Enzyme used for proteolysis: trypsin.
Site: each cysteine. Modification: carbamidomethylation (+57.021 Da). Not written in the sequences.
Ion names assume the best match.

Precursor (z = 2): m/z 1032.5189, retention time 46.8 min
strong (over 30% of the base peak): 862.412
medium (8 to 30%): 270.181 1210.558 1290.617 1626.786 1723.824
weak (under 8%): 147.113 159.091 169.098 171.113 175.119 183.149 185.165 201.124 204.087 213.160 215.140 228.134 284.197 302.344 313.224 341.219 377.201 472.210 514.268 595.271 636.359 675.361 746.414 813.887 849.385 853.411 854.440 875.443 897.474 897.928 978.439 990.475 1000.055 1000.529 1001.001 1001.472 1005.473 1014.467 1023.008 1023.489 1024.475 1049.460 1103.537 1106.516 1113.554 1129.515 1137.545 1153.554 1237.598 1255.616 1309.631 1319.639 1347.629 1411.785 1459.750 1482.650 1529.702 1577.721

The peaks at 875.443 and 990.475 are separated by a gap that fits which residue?
Observed 115.032, residue mass 115.027, matched to aspartate (D).

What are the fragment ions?
* 147.11 = y1
* 377.20 = y3
* 675.36 = y6
* 746.41 = y7
* 875.44 = y8
* 990.48 = y9
* 1153.55 = y10
* 1210.56 = y11
* 1309.63 = y12
* 1529.70 = y14
* 1626.79 = y15
* 813.89 = y15²⁺
* 1723.82 = y16
* 862.41 = y16²⁺
* 897.93 = y17²⁺
* 213.16 = b2
* 270.18 = b3
* 341.22 = b4
* 853.41 = y16-H2O²⁺
* 185.17 = a2
* 313.22 = a4
* 169.10 = int AP
* 215.14 = int LT
* 228.13 = int VGA
* 514.27 = int PPGYV

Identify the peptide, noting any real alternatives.
LVGAPPGYVGYDEAGQLTEK (firm)

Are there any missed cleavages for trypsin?
None.

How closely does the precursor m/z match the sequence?
The error is +1.0 ppm, given a calculated m/z of 1032.5178.

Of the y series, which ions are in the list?
y1, y3, y6, y7, y8, y9, y10, y11, y12, y14, y15, y16 and y17.